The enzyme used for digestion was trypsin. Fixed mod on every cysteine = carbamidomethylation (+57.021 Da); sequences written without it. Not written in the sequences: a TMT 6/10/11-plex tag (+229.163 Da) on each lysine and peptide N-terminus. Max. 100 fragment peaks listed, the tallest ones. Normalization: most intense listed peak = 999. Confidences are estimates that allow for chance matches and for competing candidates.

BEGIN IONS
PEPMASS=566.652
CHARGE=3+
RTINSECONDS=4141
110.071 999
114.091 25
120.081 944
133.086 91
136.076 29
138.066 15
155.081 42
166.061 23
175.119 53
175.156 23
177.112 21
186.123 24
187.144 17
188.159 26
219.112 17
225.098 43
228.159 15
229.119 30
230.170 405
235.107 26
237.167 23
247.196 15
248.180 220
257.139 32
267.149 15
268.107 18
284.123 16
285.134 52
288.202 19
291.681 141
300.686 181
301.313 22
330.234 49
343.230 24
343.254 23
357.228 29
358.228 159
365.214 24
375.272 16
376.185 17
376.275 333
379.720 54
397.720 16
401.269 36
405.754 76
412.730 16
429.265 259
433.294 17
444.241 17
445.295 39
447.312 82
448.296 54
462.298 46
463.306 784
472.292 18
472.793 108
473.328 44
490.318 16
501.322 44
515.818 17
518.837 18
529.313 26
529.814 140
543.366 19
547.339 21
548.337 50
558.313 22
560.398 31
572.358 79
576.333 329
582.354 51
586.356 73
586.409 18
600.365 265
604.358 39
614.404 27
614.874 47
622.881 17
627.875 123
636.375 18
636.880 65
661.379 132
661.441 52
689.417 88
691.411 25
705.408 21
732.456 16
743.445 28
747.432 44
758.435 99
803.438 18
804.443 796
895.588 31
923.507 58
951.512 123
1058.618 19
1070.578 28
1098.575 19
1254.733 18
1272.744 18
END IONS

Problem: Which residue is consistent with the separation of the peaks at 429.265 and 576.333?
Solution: The gap is 147.068, which matches phenylalanine (F), residue mass 147.068.

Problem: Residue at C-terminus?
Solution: Lysine, written K.

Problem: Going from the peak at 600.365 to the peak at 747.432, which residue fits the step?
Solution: The gap equals 147.067 and corresponds to phenylalanine (F), which has a residue mass of 147.068.

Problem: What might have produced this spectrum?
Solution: QAFLDFFHSK
Chance of being right: 0.99

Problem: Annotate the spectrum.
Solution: 110.071 -> immonium H, 120.081 -> immonium F, 804.443 -> b5, 463.306 -> y2, 230.170 -> cleaved tag, 376.275 -> y1, 576.333 -> b3, 600.365 -> y3, 429.265 -> b2, 300.686 -> y3²⁺, 358.228 -> b1, 291.681 -> y3-H2O²⁺, 951.512 -> b6, 689.417 -> b4, 285.134 -> int FH, 582.354 -> y3-H2O, 548.337 -> a3, 330.234 -> a1, 747.432 -> y4, 225.098 -> int HS, 445.295 -> y2-H2O, 401.269 -> a2, 257.139 -> int FH-CO, 229.119 -> int LD, 1070.578 -> a7, 365.214 -> y4-H2O²⁺, 1098.575 -> b7, 376.185 -> int FLD, 219.112 -> int AF

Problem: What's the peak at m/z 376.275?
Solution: The peak at m/z 376.275 belongs to y1, i.e. the last residue (K), charge 1+.

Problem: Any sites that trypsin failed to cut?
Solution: None.

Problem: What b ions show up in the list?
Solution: b1, b2, b3, b4, b5, b6 and b7.

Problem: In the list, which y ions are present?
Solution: y1, y2, y3 and y4.